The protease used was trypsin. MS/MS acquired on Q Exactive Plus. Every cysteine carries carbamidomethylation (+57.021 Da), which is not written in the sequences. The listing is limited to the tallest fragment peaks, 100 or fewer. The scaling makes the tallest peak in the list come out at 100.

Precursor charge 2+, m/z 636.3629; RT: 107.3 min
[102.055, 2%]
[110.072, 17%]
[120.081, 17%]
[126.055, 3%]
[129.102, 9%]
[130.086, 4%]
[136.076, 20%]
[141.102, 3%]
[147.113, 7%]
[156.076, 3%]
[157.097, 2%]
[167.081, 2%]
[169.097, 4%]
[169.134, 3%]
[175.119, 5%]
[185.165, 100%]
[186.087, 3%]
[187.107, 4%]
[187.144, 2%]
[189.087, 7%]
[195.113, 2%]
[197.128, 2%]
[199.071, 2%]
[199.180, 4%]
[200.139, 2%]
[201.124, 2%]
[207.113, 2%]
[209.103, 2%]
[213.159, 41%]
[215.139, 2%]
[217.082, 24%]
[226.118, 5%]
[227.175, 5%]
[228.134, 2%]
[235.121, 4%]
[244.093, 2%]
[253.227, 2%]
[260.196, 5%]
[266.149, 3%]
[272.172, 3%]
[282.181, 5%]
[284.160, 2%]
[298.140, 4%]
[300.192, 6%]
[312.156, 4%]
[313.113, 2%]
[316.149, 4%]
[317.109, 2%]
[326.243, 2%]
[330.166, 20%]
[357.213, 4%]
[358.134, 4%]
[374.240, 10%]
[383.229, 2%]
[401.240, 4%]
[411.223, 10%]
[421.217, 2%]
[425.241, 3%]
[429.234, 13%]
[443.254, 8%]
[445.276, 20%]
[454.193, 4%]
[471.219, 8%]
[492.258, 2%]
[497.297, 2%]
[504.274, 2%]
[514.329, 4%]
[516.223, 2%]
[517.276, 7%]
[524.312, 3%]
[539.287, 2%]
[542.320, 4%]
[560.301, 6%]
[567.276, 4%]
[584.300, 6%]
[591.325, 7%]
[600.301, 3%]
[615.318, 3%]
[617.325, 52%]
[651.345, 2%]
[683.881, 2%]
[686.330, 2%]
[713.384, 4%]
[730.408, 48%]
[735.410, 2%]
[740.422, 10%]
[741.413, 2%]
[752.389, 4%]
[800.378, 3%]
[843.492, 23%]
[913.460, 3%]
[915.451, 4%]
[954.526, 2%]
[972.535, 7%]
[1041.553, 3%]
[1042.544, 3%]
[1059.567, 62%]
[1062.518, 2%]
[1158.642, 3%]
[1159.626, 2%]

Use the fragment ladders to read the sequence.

The 2+ precursor ion, m/z 636.3629, has neutral mass 1270.711 Da.

y series, C-terminal residue first, counted from water plus a proton (19.018):
y1 147.113: +128.095 = K
y2 260.196: +113.083 = L/I
y3 374.240: +114.044 = N
y4 445.276: +71.036 = A
y5 560.301: +115.025 = D
y6 617.325: +57.024 = G
y7 730.408: +113.083 = L/I
y8 843.492: +113.084 = L/I
y9 972.535: +129.043 = E
y10 1059.567: +87.032 = S
y11 1158.642: +99.075 = V
Subtract the last y ion from the whole peptide (MH+): 113.08 = L/I

The b-ion series, read from the N-terminus, with a start of 1.007 (one proton):
b2 213.159: +212.152 = a gap (could be L/I + V, in either order)
b3 300.192: +87.033 = S
b4 429.234: +129.042 = E
b5 542.320: +113.086 = L/I

The assignment is LVSEILGDANLK, and calculation gives its mass as 1270.713 Da. These steps cannot tell L from I.

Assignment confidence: very high, 99%
Peak annotations: 185.165 a2, 1059.567 y10, 617.325 y6, 730.408 y7, 213.159 b2, 217.082 int SE, 843.492 y8, 445.276 y4, 330.166 int SEI, 429.234 b4, 411.223 b4-H2O, 374.240 y3, 129.102 y1-H2O, 147.113 y1, 972.535 y9, 189.087 int SE-CO, 300.192 b3, 560.301 y5, 260.196 y2, 227.175 int IL, 282.181 b3-H2O, 312.156 int SEI-H2O, 542.320 b5, 316.149 int VSE, 357.213 y3-NH3, 713.384 y7-NH3, 199.180 int IL-CO, 169.097 int VS-H2O, 298.140 int VSE-H2O, 187.107 int VS, 401.240 a4, 358.134 int GDAN, 130.086 y1-NH3, 1158.642 y11, 600.301 y6-NH3, 524.312 b5-H2O, 186.087 int AN, 1041.553 y10-H2O, 1042.544 y10-NH3, 228.134 int NL, 199.071 int SE-H2O, 200.139 int NL-CO, 102.055 immonium E, 954.526 y9-H2O, 244.093 int GDA